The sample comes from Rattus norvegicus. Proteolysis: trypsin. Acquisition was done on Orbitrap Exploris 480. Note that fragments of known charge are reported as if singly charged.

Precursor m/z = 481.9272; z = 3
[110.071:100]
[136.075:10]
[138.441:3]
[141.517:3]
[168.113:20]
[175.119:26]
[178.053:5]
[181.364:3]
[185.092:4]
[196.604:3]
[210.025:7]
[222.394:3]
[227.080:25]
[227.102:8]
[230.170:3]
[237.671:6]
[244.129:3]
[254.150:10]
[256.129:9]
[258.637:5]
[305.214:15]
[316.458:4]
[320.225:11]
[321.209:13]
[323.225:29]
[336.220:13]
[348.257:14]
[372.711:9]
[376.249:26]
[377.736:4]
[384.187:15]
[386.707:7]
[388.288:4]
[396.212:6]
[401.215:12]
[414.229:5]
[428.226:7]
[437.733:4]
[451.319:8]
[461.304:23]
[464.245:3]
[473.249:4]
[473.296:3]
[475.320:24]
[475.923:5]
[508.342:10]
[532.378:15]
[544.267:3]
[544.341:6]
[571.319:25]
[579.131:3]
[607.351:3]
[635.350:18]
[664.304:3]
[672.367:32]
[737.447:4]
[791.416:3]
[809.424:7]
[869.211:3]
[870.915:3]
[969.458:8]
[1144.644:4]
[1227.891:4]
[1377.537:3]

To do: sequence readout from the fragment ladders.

The precursor's neutral mass is 1442.760 Da, given m/z 481.9272 and charge 3+.

y ions, from the C-terminus, starting at water plus a proton (19.018):
y1 175.119: +156.101 = R
y3 401.215: +226.096 = maybe E + P; order not shown
y5 571.319: +170.104 = maybe A + V, or G + L/I; order not shown
y6 672.367: +101.048 = T
y7 809.424: +137.057 = H
y8 969.458: +160.034 = C(+57.02)
Whole peptide (MH+) minus the last y ion: 474.31 = maybe A + V, or G + L/I, after taking off the terminal +304.21; order not shown

From the N-terminus, the b series, with one proton (1.007) as its origin:
b1 376.249: +375.242 = A with the terminal +304.21
b2 475.320: +99.071 = V
b3 635.350: +160.030 = C(+57.02)

The steps fix [TMTpro]-AVC[Carbamidomethyl]HT[170.104 Da][226.096 Da]R, where a mass stands for residues that they leave open.

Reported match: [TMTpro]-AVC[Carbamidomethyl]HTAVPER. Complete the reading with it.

AV accounts for the 170.104 gap (calc. 170.106).
PE accounts for the 226.096 gap (calc. 226.095).
The peptide's calculated mass is 1442.762 Da.

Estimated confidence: 99%
Assigned peaks:
| m/z | ion |
|---|---|
| 110.071 | immonium H |
| 175.119 | y1 |
| 227.102 | int(PE) |
| 305.214 | whole tag |
| 348.257 | a1 |
| 376.249 | b1 |
| 384.187 | y3-NH3 |
| 386.707 | b4++ |
| 396.212 | y7-H2O++ |
| 401.215 | y3 |
| 428.226 | b5-H2O++ |
| 475.320 | b2 |
| 475.923 | prec-H2O+++ |
| 571.319 | y5 |
| 607.351 | a3 |
| 635.350 | b3 |
| 672.367 | y6 |
| 791.416 | y7-H2O |
| 809.424 | y7 |
| 969.458 | y8 |